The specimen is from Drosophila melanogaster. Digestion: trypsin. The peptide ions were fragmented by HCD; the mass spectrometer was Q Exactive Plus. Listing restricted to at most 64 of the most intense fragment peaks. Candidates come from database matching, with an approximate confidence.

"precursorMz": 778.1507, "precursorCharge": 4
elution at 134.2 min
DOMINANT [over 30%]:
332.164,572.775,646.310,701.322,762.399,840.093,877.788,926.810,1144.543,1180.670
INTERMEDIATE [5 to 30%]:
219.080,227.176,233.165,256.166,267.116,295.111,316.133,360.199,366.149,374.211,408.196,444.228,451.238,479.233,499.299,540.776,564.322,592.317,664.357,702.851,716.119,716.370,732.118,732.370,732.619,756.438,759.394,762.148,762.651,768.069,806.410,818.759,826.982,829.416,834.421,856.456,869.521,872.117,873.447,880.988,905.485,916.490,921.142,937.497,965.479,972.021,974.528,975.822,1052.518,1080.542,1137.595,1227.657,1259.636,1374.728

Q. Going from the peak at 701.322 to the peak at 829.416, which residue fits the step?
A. It works out to 128.094, which fits lysine (K) (residue mass 128.095).

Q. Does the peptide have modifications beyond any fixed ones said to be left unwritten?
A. Yes, it is modified: oxidation on M3 and oxidation on M20.

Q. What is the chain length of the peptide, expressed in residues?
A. Length: 27 residues.

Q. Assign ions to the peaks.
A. 840.093: y22+++; 926.810: y24+++; 572.775: y10++; 877.788: y23+++; 701.322: y6; 332.164: b3; 1144.543: y10; 762.399: prec-CH4SO++++ isotope; 646.310: y11++; 732.370: y25++++ isotope; 732.619: y25++++ 2nd isotope; 806.410: y21+++; 479.233: b4; 759.394: y13++; 762.651: prec-CH4SO++++ 2nd isotope; 267.116: int. M[Oxidation]F-CO; 295.111: int. M[Oxidation]F; 768.069: y20+++; 732.118: y25++++; 408.196: int. M[Oxidation]FL; 975.822: y25+++; 360.199: y3; 702.851: y12++; 1080.542: y10-CH4SO; 592.317: b5; 762.148: prec-CH4SO++++; 937.497: y16++; 451.238: a4; 873.447: y15++; 227.176: int. LL; 564.322: a5; 444.228: int. PAM[Oxidation]K; 219.080: int. AM[Oxidation]; 540.776: y10-CH4SO++; 1259.636: y22++; 829.416: y7; 366.149: int. AM[Oxidation]F; 316.133: int. PAM[Oxidation]

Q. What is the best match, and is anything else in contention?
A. LAM[Oxidation]FLTDSNNIKEVLLFPAM[Oxidation]KPEDANR 0.99